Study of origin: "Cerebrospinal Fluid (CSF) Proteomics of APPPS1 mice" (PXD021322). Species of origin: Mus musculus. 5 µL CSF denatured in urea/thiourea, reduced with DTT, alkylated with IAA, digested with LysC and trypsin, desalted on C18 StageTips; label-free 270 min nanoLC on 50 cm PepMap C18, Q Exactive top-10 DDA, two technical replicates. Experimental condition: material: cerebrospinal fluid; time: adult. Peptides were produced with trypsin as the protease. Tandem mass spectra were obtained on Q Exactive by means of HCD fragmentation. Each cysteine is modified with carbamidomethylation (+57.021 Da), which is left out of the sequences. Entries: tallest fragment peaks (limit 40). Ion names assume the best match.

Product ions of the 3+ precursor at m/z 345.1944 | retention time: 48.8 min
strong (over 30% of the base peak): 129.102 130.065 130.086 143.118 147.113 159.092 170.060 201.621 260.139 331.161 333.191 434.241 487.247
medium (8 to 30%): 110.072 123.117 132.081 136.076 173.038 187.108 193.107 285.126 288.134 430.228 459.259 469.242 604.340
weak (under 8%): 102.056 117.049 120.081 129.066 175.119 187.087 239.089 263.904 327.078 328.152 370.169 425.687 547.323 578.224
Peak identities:
mz,ion
147.113,y1
333.191,y2
434.241,y3
547.323,y4
604.340,y5
331.161,b3
430.228,b4
487.247,b5
129.102,y1-H2O
130.086,y1-NH3
469.242,b5-H2O
260.139,int TW-CO
288.134,int TW
159.092,imm(W)
Shortlist:
  KSDVGITWK - very strong, 99%
Molecular formula: C47H76N12O14
Mass error: +0.9 ppm
Intensity explained: 60%
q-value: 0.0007
Source protein: Inhibitor of carbonic anhydrase (Inhca, Q9DBD0)